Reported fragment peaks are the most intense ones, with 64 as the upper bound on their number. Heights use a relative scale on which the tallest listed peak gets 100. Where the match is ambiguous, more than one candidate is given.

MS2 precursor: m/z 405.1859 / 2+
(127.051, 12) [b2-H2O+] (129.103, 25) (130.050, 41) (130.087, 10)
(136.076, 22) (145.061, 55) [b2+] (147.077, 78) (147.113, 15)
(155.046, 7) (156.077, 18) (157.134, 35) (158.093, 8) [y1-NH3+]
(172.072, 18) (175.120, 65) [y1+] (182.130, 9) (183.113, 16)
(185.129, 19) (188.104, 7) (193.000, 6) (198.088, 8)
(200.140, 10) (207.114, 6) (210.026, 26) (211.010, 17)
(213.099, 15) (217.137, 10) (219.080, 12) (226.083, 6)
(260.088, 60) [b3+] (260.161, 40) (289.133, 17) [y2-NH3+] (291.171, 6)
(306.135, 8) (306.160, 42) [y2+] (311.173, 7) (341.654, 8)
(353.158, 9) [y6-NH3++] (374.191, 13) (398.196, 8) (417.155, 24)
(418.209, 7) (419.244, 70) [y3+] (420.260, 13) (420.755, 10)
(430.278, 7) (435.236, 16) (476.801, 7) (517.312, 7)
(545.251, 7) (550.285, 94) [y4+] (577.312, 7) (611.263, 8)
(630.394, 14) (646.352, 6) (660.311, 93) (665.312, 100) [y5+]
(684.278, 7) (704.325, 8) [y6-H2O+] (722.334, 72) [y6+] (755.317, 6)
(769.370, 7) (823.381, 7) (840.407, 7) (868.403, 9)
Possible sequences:
* SGDMIMR | 99%
Mods: none; Formula: C31H56N10O11S2; Theoretical neutral mass: 808.3571 Da; Backbone bonds with an ion: 6 of 6; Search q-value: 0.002; Protein match: AAA+ ATPase domain-containing protein (CHLRE_17g720050v5, A8J6C7); Location: 587-593; Specificity: one end was not made by the enzyme; Order not fixed by the main ion series: none

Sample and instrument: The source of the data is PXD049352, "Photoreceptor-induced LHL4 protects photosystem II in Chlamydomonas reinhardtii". The sample originates from Chlamydomonas reinhardtii. The study examines how the LHC-like protein LHL4, induced by UV-B and blue light photoreceptor signalling in Chlamydomonas reinhardtii, protects photosystem II under light stress. Crosslinking mass spectrometry was applied to LHL4-containing blue native gel bands from thylakoids to map its interaction with monomeric photosystem II core complexes. Peptides were generated by digestion with trypsin. The measurements were made on Orbitrap Exploris 480.